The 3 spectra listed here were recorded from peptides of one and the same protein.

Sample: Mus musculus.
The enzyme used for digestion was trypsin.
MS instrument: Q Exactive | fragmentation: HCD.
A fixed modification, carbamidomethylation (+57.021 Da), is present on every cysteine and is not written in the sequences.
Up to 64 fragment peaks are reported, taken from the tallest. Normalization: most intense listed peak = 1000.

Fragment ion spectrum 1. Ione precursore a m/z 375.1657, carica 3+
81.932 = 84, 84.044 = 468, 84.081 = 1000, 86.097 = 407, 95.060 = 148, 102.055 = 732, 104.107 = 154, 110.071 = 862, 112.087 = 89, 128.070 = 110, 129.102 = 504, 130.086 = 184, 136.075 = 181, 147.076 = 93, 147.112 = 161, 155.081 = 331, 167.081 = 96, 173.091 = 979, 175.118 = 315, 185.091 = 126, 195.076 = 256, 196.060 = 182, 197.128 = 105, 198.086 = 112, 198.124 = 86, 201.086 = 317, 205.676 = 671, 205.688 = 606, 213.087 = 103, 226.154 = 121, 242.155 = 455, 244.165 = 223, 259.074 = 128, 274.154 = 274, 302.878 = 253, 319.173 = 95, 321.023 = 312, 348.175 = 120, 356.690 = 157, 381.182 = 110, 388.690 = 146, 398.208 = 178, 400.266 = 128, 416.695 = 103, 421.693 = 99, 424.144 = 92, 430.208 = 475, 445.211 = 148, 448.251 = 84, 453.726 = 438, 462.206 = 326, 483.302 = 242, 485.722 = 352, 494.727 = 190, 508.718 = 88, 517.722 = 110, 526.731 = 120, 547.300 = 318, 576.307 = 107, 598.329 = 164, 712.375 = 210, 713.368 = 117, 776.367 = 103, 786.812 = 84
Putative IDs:
1. AEM(ox)NDM(ox)RPK (prob. 99%)
Peak labels:
- imm(E-H2O), 84.04
- imm(K-NH3), 84.08
- imm(E), 102.06
- imm(R-NH3), 112.09
- y1-H2O, 129.10
- y1-NH3, 130.09
- y1, 147.11
- a2, 173.09
- b2, 201.09
- y2-H2O, 226.15
- y4-CH4SO^2, 242.16
- y2, 244.17
- y4^2, 274.15
- y6-CH4SO^2, 356.69
- y6^2, 388.69
- y3, 400.27
- y7-CH4SO^2, 430.21
- y7^2, 462.21
- y4-CH4SO, 483.30
- y8-CH4SO^2, 494.73
- y8-H2O^2, 517.72
- y8^2, 526.73
- y4, 547.30
- y5-CH4SO, 598.33
- y6-CH4SO, 712.38
- y6, 776.37

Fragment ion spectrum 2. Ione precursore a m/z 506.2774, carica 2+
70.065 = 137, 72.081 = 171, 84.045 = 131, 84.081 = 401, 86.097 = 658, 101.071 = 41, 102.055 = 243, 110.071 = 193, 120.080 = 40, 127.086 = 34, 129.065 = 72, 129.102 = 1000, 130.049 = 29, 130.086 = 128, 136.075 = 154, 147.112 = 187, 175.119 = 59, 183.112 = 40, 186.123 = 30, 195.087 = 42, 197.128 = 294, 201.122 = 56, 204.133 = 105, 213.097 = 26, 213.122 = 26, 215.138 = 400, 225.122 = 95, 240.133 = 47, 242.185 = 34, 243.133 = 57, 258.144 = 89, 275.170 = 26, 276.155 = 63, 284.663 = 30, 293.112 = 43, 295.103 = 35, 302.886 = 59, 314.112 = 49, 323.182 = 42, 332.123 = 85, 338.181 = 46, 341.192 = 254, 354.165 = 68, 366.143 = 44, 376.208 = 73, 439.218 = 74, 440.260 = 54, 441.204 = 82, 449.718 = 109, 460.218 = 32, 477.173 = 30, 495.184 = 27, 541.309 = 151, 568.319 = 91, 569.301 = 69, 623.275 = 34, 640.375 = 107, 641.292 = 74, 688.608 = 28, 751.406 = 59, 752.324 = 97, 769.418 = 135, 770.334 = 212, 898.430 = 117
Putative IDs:
1. EIEVTVHGK (prob. 99%)
Peak labels:
- imm(V), 72.08
- imm(E-H2O), 84.05
- imm(K-NH3), 84.08
- imm(L/I), 86.10
- a1, 102.06
- imm(H), 110.07
- y1-H2O, 129.10
- y1-NH3, 130.09
- y1, 147.11
- VT-H2O internal, 183.11
- y2-H2O, 186.12
- HG internal, 195.09
- VT internal, 201.12
- y2, 204.13
- a2, 215.14
- b2-H2O, 225.12
- b2, 243.13
- y3-H2O, 323.18
- TVH internal, 338.18
- y3, 341.19
- b3-H2O, 354.17
- y7-H2O^2, 376.21
- y4, 440.26
- y5, 541.31
- y6, 640.38
- y7-H2O, 751.41
- y7, 769.42

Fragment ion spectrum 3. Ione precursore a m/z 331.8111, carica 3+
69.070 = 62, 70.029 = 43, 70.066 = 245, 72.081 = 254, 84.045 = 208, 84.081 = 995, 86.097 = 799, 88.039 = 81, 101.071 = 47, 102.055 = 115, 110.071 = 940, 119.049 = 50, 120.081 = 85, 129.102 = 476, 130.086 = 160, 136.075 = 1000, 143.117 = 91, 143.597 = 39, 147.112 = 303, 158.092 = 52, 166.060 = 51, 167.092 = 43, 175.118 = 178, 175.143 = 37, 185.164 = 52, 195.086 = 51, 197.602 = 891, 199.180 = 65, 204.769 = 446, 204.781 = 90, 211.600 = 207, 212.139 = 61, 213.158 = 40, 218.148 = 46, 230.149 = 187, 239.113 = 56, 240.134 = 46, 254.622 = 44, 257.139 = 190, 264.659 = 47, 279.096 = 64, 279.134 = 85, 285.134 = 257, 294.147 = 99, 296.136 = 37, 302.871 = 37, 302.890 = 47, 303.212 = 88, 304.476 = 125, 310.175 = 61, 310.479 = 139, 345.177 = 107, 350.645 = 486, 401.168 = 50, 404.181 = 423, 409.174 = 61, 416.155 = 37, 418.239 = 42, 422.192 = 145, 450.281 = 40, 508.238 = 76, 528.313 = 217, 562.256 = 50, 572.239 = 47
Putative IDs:
1. HFHYDM(ox)K (prob. 98%)
Peak labels:
- imm(K-NH3), 84.08
- imm(D), 88.04
- imm(H), 110.07
- imm(F), 120.08
- y1-H2O, 129.10
- y1-NH3, 130.09
- imm(Y), 136.08
- y1, 147.11
- b3^2, 211.60
- y2-CH4SO, 230.15
- a2, 257.14
- b2, 285.13
- y2, 294.15
- precursor-CH4SO^3, 310.48
- y3-CH4SO, 345.18
- b5^2, 350.65
- b3-H2O, 404.18
- y3, 409.17
- HYD internal, 416.16
- b3, 422.19
- y4-CH4SO, 508.24
- y4, 572.24

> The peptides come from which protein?
Dystrophin (Dmd, P11531).